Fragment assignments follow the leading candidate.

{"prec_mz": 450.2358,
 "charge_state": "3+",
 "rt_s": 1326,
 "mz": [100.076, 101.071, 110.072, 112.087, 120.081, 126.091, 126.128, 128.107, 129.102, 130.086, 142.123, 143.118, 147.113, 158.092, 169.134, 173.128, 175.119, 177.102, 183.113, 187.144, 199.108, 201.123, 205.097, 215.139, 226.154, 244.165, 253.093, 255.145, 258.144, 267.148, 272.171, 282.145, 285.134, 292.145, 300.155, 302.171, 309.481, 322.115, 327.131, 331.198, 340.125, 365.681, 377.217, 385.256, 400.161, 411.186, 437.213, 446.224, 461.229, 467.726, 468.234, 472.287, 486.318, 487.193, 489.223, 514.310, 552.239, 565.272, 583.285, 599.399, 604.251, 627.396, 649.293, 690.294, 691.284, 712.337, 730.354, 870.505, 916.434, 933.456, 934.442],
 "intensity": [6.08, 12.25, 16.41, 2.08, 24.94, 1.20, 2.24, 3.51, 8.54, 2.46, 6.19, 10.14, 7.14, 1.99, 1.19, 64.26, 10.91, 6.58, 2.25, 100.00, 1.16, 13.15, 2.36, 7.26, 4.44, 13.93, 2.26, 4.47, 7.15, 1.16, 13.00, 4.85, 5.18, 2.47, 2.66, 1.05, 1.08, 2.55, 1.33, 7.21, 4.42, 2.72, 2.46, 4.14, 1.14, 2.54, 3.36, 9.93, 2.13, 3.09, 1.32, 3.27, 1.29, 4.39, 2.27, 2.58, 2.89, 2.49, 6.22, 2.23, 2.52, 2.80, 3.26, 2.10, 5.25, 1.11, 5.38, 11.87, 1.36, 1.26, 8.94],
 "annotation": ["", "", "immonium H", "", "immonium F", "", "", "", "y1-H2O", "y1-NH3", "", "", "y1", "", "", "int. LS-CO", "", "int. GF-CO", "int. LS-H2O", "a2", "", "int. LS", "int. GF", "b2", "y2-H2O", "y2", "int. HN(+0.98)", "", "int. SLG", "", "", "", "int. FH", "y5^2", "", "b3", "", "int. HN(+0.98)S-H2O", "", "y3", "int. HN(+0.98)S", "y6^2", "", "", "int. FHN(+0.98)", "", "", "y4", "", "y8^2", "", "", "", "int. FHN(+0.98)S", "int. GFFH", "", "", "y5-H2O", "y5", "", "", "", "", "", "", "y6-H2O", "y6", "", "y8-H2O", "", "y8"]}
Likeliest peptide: TLSLGFFHN(+0.98)SPK [99%]
Modified residues: deamidation on N9; Molecular formula: C63H93N15O18; Calculated mass: 1347.6823 Da; Bond coverage: 9 of 11; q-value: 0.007; Taxon: Mus musculus; Order taken from the database: T1-L2, G5-F6

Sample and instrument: Sampled organism(s): Mus musculus. Protease: trypsin. Spectra were acquired by HCD fragmentation; the instrument was Q Exactive HF.